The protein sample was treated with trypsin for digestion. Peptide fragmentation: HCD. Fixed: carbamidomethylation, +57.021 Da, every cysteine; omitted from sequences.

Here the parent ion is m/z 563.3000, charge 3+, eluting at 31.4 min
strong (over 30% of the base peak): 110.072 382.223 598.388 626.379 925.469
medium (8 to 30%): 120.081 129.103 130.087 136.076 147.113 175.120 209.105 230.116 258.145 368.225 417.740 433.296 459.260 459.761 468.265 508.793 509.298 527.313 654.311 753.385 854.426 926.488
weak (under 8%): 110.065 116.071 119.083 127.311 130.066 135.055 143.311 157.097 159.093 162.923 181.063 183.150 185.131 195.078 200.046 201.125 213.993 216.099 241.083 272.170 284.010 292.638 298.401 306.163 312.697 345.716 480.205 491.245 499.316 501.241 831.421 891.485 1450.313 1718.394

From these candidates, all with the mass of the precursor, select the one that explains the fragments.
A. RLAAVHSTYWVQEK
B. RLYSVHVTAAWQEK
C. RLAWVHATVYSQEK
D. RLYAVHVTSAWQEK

Chosen: C (RLAWVHATVYSQEK). Ion types: b and y; matched: 1 for A, 1 for B, 11 for C and 1 for D.

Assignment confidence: 90%
Assigned peaks:
110.072 → imm. H
129.103 → y1-H2O
130.066 → y2-NH3^2
130.087 → y1-NH3
136.076 → imm. Y
147.113 → y1
159.093 → imm. W
185.131 → int(LA)
201.125 → int(TV)
209.105 → int(HA)
216.099 → int(SQ)
258.145 → y2-H2O
382.223 → b6^2
417.740 → b7^2
459.260 → b8-H2O^2
468.265 → b8^2
491.245 → y4
499.316 → a4
508.793 → b9-H2O^2
509.298 → b4-H2O
527.313 → b4
598.388 → a5
626.379 → b5
654.311 → y5
753.385 → y6
854.426 → y7
925.469 → y8